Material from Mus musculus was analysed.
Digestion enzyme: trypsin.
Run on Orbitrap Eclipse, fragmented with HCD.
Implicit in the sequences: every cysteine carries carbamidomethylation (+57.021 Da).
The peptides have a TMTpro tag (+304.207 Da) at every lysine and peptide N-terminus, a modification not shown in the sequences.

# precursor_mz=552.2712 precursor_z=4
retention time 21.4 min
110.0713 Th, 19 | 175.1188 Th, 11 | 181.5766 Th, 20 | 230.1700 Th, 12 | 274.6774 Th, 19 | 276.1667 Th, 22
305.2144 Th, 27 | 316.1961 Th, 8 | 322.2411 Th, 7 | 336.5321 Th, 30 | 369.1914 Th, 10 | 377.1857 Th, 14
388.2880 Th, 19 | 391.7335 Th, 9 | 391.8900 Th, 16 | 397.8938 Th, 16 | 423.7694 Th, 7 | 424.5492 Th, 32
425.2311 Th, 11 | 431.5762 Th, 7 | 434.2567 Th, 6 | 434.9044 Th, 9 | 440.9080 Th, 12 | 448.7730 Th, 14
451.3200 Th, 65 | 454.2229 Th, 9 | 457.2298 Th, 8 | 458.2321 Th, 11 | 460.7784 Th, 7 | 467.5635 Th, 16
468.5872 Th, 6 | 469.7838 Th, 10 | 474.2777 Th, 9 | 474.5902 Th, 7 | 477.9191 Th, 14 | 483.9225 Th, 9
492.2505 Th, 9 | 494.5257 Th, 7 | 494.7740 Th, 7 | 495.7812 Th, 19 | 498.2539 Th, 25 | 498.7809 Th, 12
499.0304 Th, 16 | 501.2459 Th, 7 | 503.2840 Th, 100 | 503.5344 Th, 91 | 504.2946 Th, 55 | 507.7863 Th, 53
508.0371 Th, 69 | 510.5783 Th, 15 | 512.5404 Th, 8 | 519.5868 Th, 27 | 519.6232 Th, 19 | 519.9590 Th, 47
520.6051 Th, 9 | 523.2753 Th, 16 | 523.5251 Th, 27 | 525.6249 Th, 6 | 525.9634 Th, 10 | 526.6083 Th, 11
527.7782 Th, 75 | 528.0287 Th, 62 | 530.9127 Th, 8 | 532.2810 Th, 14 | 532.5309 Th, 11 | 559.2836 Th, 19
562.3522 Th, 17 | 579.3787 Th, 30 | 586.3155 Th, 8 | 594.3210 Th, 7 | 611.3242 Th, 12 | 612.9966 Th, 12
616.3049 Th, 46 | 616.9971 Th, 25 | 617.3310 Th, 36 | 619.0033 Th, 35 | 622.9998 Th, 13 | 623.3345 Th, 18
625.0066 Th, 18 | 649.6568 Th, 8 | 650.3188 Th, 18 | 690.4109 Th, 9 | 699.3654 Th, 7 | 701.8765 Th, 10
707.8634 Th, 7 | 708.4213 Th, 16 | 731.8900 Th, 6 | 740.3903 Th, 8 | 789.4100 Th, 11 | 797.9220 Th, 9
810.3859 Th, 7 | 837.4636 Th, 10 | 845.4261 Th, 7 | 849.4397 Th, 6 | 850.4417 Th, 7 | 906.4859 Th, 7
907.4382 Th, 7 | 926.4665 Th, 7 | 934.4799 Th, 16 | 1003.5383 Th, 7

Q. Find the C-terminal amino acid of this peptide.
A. K = lysine.

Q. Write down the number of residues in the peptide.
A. 12 residues in total.

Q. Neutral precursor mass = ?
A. A neutral mass of 2205.056 Da follows from (m/z − 1.00728) × 4.

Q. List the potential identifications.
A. SRPHRS(+79.97)PS(+79.97)EEQK, near certain, 98%

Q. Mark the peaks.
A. imm(H) (110.0713), b2(2+) (274.6774), cleaved tag (305.2144), b6(3+) (369.1914), b4(2+) (391.7335), y1 (451.3200), b5-H2O(2+) (460.7784), b5(2+) (469.7838), b6-H3PO4(2+) (504.2946), precursor-H3PO4(4+) (527.7782), precursor-H3PO4(4+) iso1 (528.0287), y2-NH3 (562.3522), y2 (579.3787), y3-H2O (690.4109), y3 (708.4213), y4 (837.4636), y5-H3PO4 (906.4859), y6-H3PO4 (1003.5383)

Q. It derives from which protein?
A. Corepressor interacting with RBPJ 1 (Cir1, Q9DA19), residues 420 to 431.

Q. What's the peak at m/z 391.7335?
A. Ion: b4(2+). m/z: 391.7335. Corresponds to the first 4 residues (SRPH), charge 2+.

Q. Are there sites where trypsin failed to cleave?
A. Number missed: 1, directly after R5.

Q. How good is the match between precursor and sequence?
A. Using the theoretical m/z of 552.2720, one obtains an error of -1.5 ppm.